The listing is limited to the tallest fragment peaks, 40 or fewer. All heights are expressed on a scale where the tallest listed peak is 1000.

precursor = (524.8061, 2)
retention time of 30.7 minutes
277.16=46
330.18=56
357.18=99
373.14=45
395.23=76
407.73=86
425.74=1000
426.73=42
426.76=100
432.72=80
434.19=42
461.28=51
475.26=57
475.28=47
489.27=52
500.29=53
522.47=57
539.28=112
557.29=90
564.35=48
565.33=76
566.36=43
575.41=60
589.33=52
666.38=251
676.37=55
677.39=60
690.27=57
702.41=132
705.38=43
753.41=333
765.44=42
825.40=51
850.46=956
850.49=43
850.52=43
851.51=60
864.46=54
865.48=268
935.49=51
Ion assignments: y8²⁺ (425.74) | y8 (850.46) | y7 (753.41) | y6 (666.38) | y3 (395.23) | y5 (565.33) | y9²⁺ (475.28) | y2-NH3 (277.16)
Likeliest peptide: VVPSTAVTFK (99%)
PTMs: none
Chemical formula: C49H81N11O14
Monoisotopic mass: 1047.5964 Da
Mass error: +1.1 ppm
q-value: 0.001
Protein match: ADAM like decysin 1 (ADAMDEC1, A0AAA9SJC3)
Protein positions: 1053-1062
Taxon: Bos taurus
Precursor neutral mass: 1047.598 Da
Order not fixed by the main ion series: A6-V7, T8-K10

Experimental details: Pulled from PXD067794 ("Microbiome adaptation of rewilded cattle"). This sample is of Bos taurus origin. Sample conditions: material: feces; setting: rewilded free-ranging herd, forest and coastal foraging; extract: microbial cell protein, in-gel tryptic digest. Enzyme: trypsin. Data were collected on timsTOF Pro.